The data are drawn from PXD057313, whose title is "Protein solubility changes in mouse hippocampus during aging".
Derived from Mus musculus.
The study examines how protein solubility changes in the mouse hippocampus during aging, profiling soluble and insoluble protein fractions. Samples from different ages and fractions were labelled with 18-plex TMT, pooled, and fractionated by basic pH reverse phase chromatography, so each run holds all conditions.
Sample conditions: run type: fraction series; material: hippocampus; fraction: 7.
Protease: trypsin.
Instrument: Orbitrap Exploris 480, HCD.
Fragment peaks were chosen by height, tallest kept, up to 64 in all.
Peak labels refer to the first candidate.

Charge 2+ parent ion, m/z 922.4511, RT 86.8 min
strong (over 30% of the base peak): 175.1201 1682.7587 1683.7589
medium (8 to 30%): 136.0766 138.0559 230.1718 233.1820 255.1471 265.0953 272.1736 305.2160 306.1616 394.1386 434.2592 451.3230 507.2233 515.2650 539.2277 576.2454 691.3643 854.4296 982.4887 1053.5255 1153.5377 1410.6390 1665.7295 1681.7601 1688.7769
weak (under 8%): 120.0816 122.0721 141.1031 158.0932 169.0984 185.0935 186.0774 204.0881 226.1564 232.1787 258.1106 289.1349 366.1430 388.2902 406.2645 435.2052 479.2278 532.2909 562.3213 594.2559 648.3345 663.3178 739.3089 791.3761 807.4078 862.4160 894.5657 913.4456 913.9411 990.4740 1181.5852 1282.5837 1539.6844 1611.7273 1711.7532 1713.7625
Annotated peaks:
| m/z | ion |
|---|---|
| 175.1201 | y1 |
| 306.1616 | y2 |
| 435.2052 | y3 |
| 663.3178 | y5 |
| 791.3761 | y6 |
| 862.4160 | y7 |
| 990.4740 | y8 |
| 1153.5377 | y9 |
| 1282.5837 | y10 |
| 1410.6390 | y11 |
| 434.2592 | b1 |
| 562.3213 | b2 |
| 691.3643 | b3 |
| 854.4296 | b4 |
| 982.4887 | b5 |
| 1053.5255 | b6 |
| 1181.5852 | b7 |
| 158.0932 | y1-NH3 |
| 289.1349 | y2-NH3 |
| 406.2645 | a1 |
| 913.4456 | parent-H2O++ |
| 913.9411 | parent-NH3++ |
| 136.0766 | immonium Y |
| 305.2160 | intact tag |
ID: [TMTpro]-EQEYQAQVEEMR
Est. probability: 99%
Modifications: a TMTpro tag on the N-terminus
Monoisotopic mass: 1842.8743 Da
Error: +7.3 ppm
Matched intensity: 33%
Protein match: Citron Rho-interacting kinase (Cit, P49025)
Residues: 553-564
Residues whose order the peaks leave open: V8-E9